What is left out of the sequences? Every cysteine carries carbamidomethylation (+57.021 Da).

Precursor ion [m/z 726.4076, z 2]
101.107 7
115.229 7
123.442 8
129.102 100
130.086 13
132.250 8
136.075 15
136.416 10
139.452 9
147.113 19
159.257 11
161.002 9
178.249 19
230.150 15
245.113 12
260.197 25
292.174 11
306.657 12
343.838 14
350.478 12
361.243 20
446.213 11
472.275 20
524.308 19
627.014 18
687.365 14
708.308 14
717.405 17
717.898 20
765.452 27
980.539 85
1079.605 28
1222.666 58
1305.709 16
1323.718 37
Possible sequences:
* KTE(me)VSQLQYTLK (fairly high, 90%)
Mods: methylation on E3; Calculated monoisotopic mass: 1450.8031 Da; Error: -1.7 ppm; Measured neutral mass: 1450.801 Da
Explained peaks:
y1	147.113
y2	260.197
y3	361.243
y4	524.308
y6	765.452
y8	980.539
y9	1079.605
y10	1222.666
y11	1323.718
b2	230.150
b4	472.275
b6	687.365
b11	1305.709
y1-H2O	129.102
y1-NH3	130.086
a1	101.107
precursor-H2O 2+	717.405
precursor-NH3 2+	717.898
int(TE(me))	245.113
immonium Y	136.075

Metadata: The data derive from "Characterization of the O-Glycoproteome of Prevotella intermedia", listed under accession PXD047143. The sample is from Prevotella intermedia ATCC 25611 = DSM 20706. Sample conditions: strain: ATCC 25611. Digestion protease: trypsin. Spectra from Orbitrap Fusion Lumos.